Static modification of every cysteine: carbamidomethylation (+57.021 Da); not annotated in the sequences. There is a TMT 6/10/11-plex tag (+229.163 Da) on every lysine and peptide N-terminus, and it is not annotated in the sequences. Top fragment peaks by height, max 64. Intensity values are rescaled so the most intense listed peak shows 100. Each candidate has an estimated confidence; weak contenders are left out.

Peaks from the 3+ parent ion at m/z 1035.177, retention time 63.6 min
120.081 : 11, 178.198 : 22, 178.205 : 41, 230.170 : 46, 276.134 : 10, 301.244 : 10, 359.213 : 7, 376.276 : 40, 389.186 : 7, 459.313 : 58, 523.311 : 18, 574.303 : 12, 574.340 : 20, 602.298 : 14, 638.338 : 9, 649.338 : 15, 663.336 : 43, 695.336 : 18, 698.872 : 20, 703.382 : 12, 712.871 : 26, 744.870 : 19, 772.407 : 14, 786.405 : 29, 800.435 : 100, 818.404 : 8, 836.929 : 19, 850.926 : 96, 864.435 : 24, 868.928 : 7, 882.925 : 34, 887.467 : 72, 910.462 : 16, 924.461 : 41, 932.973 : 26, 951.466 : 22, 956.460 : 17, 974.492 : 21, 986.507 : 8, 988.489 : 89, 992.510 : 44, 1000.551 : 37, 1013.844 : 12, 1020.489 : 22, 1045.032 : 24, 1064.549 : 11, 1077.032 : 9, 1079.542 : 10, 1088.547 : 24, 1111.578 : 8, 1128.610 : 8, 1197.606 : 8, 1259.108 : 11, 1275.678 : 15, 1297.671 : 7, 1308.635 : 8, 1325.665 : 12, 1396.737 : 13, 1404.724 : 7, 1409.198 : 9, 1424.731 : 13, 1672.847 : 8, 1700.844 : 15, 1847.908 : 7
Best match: ENEM[Oxidation]RENLQVFEFQLSPEDM[Oxidation]K [99%]
Modified residues: oxidation on M4 and oxidation on M20
Cleavages seen: 13 of 20
Organism: Mus musculus
Measured neutral mass: 3102.509 Da
Explained peaks: 376.276 (y1+); 523.311 (y2+); 638.338 (y3+); 864.435 (y5+); 951.466 (y6+); 1064.549 (y7+); 359.213 (b1+); 602.298 (b3+); 695.336 (b9++); 744.870 (b10++); 818.404 (b11++); 882.925 (b12++); 956.460 (b13++); 1020.489 (b14++); 1077.032 (b15++); 459.313 (y2-CH4SO+); 574.340 (y3-CH4SO+); 703.382 (y4-CH4SO+); 800.435 (y5-CH4SO+); 887.467 (y6-CH4SO+); 1000.551 (y7-CH4SO+); 1128.610 (y8-CH4SO+); 1275.678 (y9-CH4SO+); 1404.724 (y10-CH4SO+); 1197.606 (b8-CH4SO+); 1325.665 (b9-CH4SO+); 1424.731 (b10-CH4SO+); 1700.844 (b12-CH4SO+); 1847.908 (b13-CH4SO+); 574.303 (a3+); 1013.844 (parent-CH4SO+++); 120.081 (imm. F); 230.170 (whole tag)

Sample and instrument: The biological source of the sample is Mus musculus. The peptides result from digestion with trypsin. Note that the data were acquired on Orbitrap Fusion Lumos with HCD fragmentation.